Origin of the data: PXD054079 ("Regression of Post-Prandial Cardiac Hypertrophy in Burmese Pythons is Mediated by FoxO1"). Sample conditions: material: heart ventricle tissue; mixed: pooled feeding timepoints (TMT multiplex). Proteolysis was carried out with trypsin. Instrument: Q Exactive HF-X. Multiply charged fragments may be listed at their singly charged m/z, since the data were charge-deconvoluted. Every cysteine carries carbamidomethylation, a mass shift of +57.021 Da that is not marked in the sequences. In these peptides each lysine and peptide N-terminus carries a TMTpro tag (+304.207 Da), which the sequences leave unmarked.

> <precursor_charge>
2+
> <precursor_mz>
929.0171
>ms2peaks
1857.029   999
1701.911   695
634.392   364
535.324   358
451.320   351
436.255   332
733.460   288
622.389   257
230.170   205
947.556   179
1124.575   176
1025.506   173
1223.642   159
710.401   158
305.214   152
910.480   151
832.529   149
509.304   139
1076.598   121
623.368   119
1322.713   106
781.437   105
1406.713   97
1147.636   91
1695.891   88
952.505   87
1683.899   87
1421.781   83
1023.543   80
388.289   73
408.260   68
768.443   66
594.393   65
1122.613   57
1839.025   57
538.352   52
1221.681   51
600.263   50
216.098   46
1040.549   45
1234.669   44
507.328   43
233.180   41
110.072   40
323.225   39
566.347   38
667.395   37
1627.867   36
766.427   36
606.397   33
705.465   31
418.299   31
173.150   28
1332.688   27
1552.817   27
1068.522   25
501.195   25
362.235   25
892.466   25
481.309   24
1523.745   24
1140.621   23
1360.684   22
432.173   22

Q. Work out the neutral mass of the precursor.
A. First m/z − 1.00728, then × 2: 1856.020 Da.

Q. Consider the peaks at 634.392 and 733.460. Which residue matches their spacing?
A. Spacing 99.068 -> valine (V), residue mass 99.068.

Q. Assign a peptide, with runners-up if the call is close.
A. MVVVVDEASGDK (prob. 99%)

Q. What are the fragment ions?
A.
451.320	y1
566.347	y2
623.368	y3
710.401	y4
781.437	y5
910.480	y6
1025.506	y7
1124.575	y8
1223.642	y9
1322.713	y10
1421.781	y11
436.255	b1
535.324	b2
634.392	b3
733.460	b4
832.529	b5
947.556	b6
1076.598	b7
1147.636	b8
1234.669	b9
1406.713	b11
892.466	y6-H2O
408.260	a1
507.328	a2
606.397	a3
705.465	a4
1857.029	p
216.098	int(ASG)
305.214	intact tag

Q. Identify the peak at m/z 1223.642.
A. At m/z 1223.642 the ion is y9, which denotes the last 9 residues (VVDEASGDK), charge 1+.

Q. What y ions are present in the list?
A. y1, y2, y3, y4, y5, y6, y7, y8, y9, y10 and y11.